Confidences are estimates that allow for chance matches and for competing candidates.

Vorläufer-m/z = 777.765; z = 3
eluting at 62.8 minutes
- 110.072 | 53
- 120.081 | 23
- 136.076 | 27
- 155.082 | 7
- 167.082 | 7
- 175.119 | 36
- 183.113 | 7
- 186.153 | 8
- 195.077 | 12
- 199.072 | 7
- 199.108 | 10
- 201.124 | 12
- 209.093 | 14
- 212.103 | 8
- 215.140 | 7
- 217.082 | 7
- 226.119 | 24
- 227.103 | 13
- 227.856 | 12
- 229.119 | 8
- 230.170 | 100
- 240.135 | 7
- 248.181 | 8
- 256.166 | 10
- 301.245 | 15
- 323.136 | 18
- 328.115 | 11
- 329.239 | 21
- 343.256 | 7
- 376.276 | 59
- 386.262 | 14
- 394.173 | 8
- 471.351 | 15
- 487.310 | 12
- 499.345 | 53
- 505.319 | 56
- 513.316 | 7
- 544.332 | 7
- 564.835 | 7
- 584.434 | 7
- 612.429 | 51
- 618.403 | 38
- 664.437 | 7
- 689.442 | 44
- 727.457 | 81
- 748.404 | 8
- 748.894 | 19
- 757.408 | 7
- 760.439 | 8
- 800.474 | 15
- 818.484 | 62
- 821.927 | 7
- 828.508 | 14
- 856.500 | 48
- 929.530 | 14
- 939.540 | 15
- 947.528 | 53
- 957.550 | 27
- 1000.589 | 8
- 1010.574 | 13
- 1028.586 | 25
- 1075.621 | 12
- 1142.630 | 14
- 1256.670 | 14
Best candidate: VGLIDETANNK[+229.1629]EEAIEK[+229.1629]
Estimated confidence: 90%
PTMs: a TMT 6/10/11-plex tag on K11 and a TMT 6/10/11-plex tag on K17
Theoretical neutral mass: 2330.2735 Da
Explained intensity: 36%
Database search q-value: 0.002
Species: Drosophila melanogaster
Measured neutral mass: 2330.273 Da
Order not fixed by the main ion series: V1-K11
Annotated peaks: 376.28 -> y(1) +K[+229.1629], 505.32 -> y(2) +E, 618.40 -> y(3) +I, 689.44 -> y(4) +A, 818.48 -> y(5) +E, 947.53 -> y(6) +E, 757.41 -> b(12)^2, 821.93 -> b(13)^2 +E, 487.31 -> y(2)-H2O, 800.47 -> y(5)-H2O, 748.40 -> b(12)-H2O^2, 748.89 -> b(12)-NH3^2, 230.17 -> intact tag

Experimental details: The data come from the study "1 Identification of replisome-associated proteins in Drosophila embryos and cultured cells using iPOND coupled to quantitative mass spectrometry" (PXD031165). Source species: Drosophila melanogaster. Conditions of this sample: extract: iPOND streptavidin pull-down of EdU-labelled nascent chromatin; multiplexed conditions: EdU pulse and thymidine chase replicates. The proteins had been digested by trypsin. Fragmentation mode: HCD.